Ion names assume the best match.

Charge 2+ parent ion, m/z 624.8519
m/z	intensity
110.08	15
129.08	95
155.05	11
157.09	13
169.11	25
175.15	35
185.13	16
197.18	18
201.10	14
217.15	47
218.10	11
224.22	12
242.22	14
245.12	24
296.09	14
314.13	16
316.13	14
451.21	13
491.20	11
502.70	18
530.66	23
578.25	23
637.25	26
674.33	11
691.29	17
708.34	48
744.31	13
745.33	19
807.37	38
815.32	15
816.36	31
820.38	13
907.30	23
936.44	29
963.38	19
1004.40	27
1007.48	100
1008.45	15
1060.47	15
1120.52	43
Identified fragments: [(175.15, "y1 +R"), (451.21, "y3 +YL"), (637.25, "y5 +GE"), (708.34, "y6 +A"), (807.37, "y7 +V"), (936.44, "y8 +E"), (1007.48, "y9 +A"), (1120.52, "y10 +L"), (242.22, "b2 +KL"), (157.09, "y1-18"), (691.29, "y6-17"), (224.22, "b2-18"), (296.09, "b3-17"), (1008.45, "y9 isotope")]
Leading candidate: KLAEVAGEYLR (99%)
PTMs: none
Formula: C56H93N15O17
Calculated mass: 1247.6874 Da
Mass error: +1.5 ppm
Bonds covered: 8 of 10
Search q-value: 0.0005
Cleavage: one end was not made by the enzyme
Stretches of unproven order: G7-E8, Y9-L10

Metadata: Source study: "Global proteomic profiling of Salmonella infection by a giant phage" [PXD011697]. Sample species: Salmonella phage SPN3US. Digestion of the proteins employed trypsin. The mass spectrometer used for acquisition was Orbitrap Fusion Lumos. Fragment m/z values are accurate only to about 0.5.